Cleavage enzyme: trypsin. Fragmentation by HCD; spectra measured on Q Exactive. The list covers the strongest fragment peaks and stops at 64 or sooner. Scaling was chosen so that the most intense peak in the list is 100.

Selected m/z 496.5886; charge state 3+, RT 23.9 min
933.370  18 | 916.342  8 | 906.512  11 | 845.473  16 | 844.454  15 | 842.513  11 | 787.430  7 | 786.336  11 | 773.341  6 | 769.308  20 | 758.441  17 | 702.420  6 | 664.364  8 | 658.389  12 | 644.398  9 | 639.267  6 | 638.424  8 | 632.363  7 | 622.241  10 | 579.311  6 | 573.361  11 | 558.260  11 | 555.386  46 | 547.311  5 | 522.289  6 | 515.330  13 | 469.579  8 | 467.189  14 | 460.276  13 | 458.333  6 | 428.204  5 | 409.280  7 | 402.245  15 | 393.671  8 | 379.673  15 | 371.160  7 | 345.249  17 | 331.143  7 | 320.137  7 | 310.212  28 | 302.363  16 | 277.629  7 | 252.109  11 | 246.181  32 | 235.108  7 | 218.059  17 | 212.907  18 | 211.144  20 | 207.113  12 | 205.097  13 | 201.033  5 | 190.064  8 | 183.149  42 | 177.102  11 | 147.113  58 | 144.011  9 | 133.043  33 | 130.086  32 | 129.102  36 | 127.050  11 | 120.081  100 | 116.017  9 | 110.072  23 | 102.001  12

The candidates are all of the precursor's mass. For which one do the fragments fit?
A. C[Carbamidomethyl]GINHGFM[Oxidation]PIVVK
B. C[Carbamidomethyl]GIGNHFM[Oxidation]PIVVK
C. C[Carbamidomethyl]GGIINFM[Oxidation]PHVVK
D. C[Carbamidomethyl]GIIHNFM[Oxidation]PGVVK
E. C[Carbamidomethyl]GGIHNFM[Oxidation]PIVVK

The answer is A.

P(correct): 99%
Interpreted peaks:
120.081 imm. F
147.113 y1
555.386 y5
183.149 int(PI-CO)
129.102 y1-H2O
133.043 a1
246.181 y2
130.086 y1-NH3
310.212 int(PIV)
110.072 imm. H
211.144 int(PI)
769.308 b7-NH3
933.370 b8
218.059 b2
345.249 y3
467.189 b8^2+
205.097 int(GF)
906.512 y8
177.102 int(GF-CO)
252.109 int(NH)
786.336 b7
842.513 y8-CH4SO
622.241 b6-NH3
638.424 y6-CH4SO
190.064 a2
916.342 b8-NH3
393.671 b7^2+
664.364 y12^2+
409.280 int(PIVV)
320.137 b6^2+
331.143 b3
632.363 y12-CH4SO^2+
458.333 y4
579.311 y10^2+
522.289 y9^2+
702.420 y6
639.267 b6
547.311 y10-CH4SO^2+